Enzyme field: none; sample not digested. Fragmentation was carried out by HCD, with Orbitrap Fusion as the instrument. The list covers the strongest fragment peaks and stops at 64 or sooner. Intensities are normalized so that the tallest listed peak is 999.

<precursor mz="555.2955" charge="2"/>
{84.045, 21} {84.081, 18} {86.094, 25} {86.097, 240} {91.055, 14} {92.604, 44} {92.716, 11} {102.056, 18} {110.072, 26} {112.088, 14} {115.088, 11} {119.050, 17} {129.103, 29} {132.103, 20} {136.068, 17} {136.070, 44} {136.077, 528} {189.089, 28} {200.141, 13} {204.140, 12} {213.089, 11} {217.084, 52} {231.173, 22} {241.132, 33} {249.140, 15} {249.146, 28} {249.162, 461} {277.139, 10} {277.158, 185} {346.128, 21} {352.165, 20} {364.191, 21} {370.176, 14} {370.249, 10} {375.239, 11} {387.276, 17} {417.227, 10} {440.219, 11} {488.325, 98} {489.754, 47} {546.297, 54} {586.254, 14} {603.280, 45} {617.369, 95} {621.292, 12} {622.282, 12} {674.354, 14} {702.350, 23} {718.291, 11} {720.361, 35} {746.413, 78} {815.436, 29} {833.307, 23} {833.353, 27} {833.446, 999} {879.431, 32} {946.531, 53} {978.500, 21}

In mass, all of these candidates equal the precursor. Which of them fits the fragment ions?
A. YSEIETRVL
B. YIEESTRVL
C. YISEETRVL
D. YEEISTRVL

Best fit: C

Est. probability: 0.99
Interpreted peaks: 132.103 = y1 | 231.173 = y2 | 387.276 = y3 | 488.325 = y4 | 617.369 = y5 | 746.413 = y6 | 833.446 = y7 | 417.227 = y7++ | 946.531 = y8 | 277.158 = b2 | 364.191 = b3 | 622.282 = b5 | 879.431 = b7 | 440.219 = b7++ | 978.500 = b8 | 489.754 = b8++ | 370.249 = y3-NH3 | 815.436 = y7-H2O | 249.162 = a2 | 546.297 = parent-H2O++ | 189.089 = internal-SE-CO | 217.084 = internal-SE | 346.128 = internal-SEE | 84.045 = E-H2O immonium | 86.097 = L/I immonium | 102.056 = E immonium | 112.088 = R-NH3 immonium | 136.077 = Y immonium